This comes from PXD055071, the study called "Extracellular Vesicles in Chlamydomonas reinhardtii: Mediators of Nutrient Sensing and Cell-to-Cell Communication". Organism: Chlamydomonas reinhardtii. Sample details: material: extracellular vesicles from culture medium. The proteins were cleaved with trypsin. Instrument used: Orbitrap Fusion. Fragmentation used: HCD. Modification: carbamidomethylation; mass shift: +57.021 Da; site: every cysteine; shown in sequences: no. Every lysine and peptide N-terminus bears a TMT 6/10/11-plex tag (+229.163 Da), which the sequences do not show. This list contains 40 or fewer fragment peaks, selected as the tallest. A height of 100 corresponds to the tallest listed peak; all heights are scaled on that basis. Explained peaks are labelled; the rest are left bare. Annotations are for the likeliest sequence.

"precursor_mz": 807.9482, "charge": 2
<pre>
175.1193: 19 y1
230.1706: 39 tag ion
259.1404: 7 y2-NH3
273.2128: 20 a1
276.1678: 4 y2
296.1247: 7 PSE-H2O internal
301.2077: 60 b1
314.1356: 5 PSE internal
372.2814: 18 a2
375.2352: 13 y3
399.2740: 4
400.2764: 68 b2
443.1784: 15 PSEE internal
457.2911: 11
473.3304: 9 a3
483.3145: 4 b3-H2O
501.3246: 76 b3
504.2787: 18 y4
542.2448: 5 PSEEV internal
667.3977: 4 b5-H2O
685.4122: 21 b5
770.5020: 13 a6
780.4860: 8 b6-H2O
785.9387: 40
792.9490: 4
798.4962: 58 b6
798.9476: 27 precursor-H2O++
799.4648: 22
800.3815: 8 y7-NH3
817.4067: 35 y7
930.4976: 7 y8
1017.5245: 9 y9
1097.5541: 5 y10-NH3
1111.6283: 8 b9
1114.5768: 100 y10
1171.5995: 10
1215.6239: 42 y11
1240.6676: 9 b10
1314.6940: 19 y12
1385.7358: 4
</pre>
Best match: AVTPSLPSEEVTR
Posterior probability: 99%
Chemical formula: C67[13C]4H120N17[15N]O24
Calculated monoisotopic mass: 1613.8827 Da
Precursor error: -0.6 ppm
Share of listed intensity explained: 89%
Bonds covered: 10 of 12
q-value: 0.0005